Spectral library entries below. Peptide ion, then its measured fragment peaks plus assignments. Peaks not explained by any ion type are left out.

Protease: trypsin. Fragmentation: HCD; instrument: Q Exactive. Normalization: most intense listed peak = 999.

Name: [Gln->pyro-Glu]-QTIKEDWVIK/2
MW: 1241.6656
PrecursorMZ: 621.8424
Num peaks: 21
86.097 999 imm L/I
101.071 53 imm Q
102.055 129 imm E
129.102 739 y1-H2O
130.086 217 y1-NH3
147.113 398 y1
159.092 108 imm W
213.087 28 b2
242.186 54 y2-H2O
260.197 174 y2
431.155 32 internal EDW
459.259 37 y7++
545.345 39 y4
583.310 43 b5
660.373 30 y5
698.335 73 b6
789.415 76 y6
884.415 65 b7
917.509 46 y7
955.491 33 a8
983.483 45 b8
Reliability: high, 99%